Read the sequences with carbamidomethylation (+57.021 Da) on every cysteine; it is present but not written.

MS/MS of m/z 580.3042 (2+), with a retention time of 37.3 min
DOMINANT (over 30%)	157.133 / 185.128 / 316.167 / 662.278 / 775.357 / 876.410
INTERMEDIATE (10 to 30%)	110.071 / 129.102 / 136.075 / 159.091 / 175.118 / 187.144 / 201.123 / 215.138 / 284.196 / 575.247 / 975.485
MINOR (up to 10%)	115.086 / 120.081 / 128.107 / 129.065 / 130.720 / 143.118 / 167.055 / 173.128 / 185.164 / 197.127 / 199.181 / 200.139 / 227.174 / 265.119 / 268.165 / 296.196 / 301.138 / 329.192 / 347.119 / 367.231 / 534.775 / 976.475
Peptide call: ALVTLSSGDMR[Label:13C(6)15N(4)]
Assignment confidence: confident, 99%
Close rivals: none found
Modified residues: a heavy SILAC label on R11
Chemical formula: C41[13C]6H84N10[15N]4O17S
Theoretical neutral mass: 1158.5942 Da
Intensity explained: 74%
Bonds covered: 7 of 10
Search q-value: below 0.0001
Protein: Replication factor C subunit 5 (RFC5, P40937)
Precursor neutral mass: 1158.594 Da
Residues whose order the peaks leave open: A1-L2, S7-D9
Fragment matches: a2 = 157.133, VT-28 internal = 173.128, b2 = 185.128, TL-28 internal = 187.144, TL-18 internal = 197.127, VT internal = 201.123, TL internal = 215.138, b3 = 284.196, y2 = 316.167, SSGD internal = 347.119, b4-18 = 367.231, y5 = 575.247, y6 = 662.278, y7 = 775.357, y8 = 876.410, b10 = 975.485

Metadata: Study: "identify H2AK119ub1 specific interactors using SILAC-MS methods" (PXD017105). The sample originates from Homo sapiens. The sample: strain: HEK293T; material: nuclear extract pull-down; extract: mononucleosome pull-down, in-gel digest; bait: H2AK119ub1 mononucleosome and unmodified H2A mononucleosome mixed. The digest was prepared with trypsin. Run on Q Exactive, fragmented with HCD.